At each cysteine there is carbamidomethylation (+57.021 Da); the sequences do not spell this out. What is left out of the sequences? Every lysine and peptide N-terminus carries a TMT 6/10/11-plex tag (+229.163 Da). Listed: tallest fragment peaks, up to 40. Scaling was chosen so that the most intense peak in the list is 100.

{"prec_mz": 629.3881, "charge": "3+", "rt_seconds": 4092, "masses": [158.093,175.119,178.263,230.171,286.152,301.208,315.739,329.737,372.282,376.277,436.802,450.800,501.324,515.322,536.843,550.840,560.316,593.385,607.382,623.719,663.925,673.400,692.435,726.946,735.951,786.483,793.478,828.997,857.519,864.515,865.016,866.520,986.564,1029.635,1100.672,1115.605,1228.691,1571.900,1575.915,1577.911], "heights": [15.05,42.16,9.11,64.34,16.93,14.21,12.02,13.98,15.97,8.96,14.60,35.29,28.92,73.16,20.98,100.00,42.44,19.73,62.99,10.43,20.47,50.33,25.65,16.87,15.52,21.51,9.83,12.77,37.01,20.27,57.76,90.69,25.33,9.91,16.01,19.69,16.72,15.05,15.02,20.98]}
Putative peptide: AKLEEAILGSIGAR 99%
Modifications: only the fixed ones
Mass error: +1.2 ppm
Intensity explained: 68%
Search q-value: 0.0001
From protein: Dedicator of cytokinesis 7 (Dock7, A0A8C2MF64)
Protein's organism: Cricetulus griseus
Observed mass: 1885.142 Da
Residues whose order the peaks leave open: I11-A13
Fragment annotation: 175.119 [y1 +R], 560.316 [y6], 673.400 [y7 +L], 786.483 [y8 +I], 857.519 [y9 +A], 986.564 [y10 +E], 1115.605 [y11 +E], 1228.691 [y12 +L], 793.478 [y13++ +K], 301.208 [b1 +A], 329.737 [b2++ +K], 450.800 [b4++ +LE], 1029.635 [b5 +E], 515.322 [b5++], 1100.672 [b6 +A], 550.840 [b6++], 607.382 [b7++ +I], 663.925 [b8++ +L], 692.435 [b9++ +G], 735.951 [b10++ +S], 158.093 [y1-NH3], 286.152 [y3-NH3], 726.946 [b10-H2O++], 623.719 [prec-NH3+++], 230.171 [cleaved tag]

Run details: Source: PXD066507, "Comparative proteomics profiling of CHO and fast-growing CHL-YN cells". Sample: Cricetulus griseus. Conditions of this sample: tmt channels: CHO-K1-IgG cells, CHL-YN-IgG cells, lung tissue (triplicates); fraction: 24. Protein cleavage by trypsin. Setup: Orbitrap Fusion Lumos, HCD.